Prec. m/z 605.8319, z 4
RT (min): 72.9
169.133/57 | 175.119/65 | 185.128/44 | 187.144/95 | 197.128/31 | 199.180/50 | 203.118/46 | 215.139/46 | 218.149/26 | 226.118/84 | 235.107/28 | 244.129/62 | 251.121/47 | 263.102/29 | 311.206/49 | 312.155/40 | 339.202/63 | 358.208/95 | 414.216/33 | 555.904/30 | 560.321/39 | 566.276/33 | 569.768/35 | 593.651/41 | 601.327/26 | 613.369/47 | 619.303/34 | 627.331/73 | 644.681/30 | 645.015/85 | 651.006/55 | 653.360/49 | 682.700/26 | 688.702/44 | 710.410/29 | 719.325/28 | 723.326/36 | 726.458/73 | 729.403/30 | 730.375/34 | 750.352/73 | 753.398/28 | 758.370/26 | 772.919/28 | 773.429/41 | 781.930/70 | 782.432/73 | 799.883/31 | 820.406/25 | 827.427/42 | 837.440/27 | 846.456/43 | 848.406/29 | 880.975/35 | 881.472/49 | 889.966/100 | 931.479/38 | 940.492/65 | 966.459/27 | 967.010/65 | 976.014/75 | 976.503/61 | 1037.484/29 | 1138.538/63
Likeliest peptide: AATIIATSEGSLWGLDRVTFRR
Est. probability: 90%
PTMs: none; Monoisotopic mass: 2419.2972 Da; Explained intensity: 52%; Cleavages seen: 10 of 21; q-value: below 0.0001; Species: Mus musculus
Ion assignments: y1 = 175.119 | y9(2+) = 560.321 | y10(2+) = 653.360 | y13(2+) = 781.930 | y14(2+) = 846.456 | y15(2+) = 889.966 | y15(3+) = 593.651 | y16(2+) = 940.492 | y16(3+) = 627.331 | y17(2+) = 976.014 | y17(3+) = 651.006 | y18(3+) = 688.702 | b3 = 244.129 | b8 = 729.403 | y13-H2O(2+) = 772.919 | y13-NH3(2+) = 773.429 | y14-H2O(2+) = 837.440 | y15-H2O(2+) = 880.975 | y16-H2O(2+) = 931.479 | y17-H2O(2+) = 967.010 | b3-H2O = 226.118 | b4-H2O = 339.202 | precursor-H2O(4+) = 601.327 | IA internal = 185.128 | TI-CO internal = 187.144 | TI-H2O internal = 197.128 | TI internal = 215.139 | y13(2+) 13C = 782.432 | y15-H2O(2+) 13C = 881.472

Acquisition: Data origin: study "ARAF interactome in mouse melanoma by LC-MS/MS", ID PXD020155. Material from Mus musculus was analysed. Proteins were digested with trypsin. Tandem mass spectra were obtained on Q Exactive HF-X by means of HCD fragmentation.